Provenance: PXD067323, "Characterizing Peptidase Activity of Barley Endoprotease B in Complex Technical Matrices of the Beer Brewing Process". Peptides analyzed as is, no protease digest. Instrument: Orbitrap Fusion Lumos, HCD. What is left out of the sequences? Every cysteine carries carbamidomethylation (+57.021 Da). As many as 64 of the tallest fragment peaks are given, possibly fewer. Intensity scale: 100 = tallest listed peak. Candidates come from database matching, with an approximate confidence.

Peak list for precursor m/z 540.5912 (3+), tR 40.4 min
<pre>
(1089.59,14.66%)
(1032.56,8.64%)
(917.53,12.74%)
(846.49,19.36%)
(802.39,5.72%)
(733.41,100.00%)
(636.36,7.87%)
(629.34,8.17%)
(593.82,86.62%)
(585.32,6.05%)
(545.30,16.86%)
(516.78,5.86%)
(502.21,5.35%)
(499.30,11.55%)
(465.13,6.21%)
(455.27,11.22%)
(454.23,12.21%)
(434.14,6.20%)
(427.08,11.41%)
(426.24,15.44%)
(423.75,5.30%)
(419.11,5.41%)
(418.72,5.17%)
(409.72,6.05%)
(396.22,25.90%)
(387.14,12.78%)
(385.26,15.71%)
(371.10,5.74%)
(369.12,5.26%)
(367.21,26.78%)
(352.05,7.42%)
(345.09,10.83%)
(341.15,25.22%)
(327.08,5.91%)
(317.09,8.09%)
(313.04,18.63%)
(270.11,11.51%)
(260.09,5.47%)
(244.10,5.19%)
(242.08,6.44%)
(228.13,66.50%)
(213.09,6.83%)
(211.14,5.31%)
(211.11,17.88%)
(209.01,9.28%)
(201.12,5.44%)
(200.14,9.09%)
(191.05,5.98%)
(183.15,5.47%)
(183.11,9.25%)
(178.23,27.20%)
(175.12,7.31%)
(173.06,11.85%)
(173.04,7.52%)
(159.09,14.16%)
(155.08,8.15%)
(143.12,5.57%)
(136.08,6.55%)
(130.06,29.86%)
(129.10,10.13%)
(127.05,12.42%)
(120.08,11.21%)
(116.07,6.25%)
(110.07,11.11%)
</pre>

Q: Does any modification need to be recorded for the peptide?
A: No.

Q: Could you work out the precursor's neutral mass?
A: Evaluating 3 × (m/z − 1.00728) gives 1618.752 Da.

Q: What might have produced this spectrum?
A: DSCAPGDALPHNPLR
Match confidence: 0.99

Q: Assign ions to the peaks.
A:
* 175.12 = y1 +R
* 385.26 = y3 +PL
* 499.30 = y4 +N
* 636.36 = y5 +H
* 733.41 = y6 +P
* 367.21 = y6++
* 846.49 = y7 +L
* 423.75 = y7++
* 917.53 = y8 +A
* 1032.56 = y9 +D
* 516.78 = y9++
* 1089.59 = y10 +G
* 545.30 = y10++
* 593.82 = y11++ +P
* 629.34 = y12++ +A
* 434.14 = b4
* 345.09 = b3-H2O
* 155.08 = internal PG
* 173.06 = internal GD
* 183.15 = internal LP-CO
* 211.14 = internal LP
* 244.10 = internal GDA
* 270.11 = internal PGD
* 341.15 = internal APGD
* 454.23 = internal PGDAL
* 110.07 = immonium H

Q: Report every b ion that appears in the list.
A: b4.

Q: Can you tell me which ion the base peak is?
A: Assignment for m/z 733.41: y6, i.e. the last 6 residues (PHNPLR), charge 1+.